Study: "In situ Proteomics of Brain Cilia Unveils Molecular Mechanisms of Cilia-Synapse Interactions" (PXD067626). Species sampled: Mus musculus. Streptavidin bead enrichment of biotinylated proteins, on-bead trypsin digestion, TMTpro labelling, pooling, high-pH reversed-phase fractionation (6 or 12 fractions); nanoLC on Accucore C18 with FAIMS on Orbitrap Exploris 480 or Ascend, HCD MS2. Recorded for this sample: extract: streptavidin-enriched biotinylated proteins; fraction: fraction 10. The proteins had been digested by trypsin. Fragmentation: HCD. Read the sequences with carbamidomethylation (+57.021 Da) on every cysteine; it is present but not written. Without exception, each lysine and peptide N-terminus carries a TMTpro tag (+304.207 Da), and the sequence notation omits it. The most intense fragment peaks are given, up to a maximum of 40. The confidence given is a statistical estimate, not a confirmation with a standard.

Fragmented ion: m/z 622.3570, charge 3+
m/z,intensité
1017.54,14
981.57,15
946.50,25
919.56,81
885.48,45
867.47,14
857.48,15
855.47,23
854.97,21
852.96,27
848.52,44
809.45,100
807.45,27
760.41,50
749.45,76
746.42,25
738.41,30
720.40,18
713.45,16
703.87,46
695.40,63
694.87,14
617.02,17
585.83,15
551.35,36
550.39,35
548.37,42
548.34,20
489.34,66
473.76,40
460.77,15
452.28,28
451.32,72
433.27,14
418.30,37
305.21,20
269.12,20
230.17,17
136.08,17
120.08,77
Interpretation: IAPYVAHNFN[Ammonia-loss]K
ID confidence: moderate, 75%
Neutral mass: 1864.049 Da
Peak identities: 451.32 -> y1, 548.34 -> y2, 695.40 -> y3, 809.45 -> y4, 946.50 -> y5, 473.76 -> y5 2+, 1017.54 -> y6, 418.30 -> b1, 489.34 -> b2, 749.45 -> b4, 848.52 -> b5, 919.56 -> b6, 585.83 -> b8 2+, 120.08 -> imm(F), 136.08 -> imm(Y), 305.21 -> cleaved tag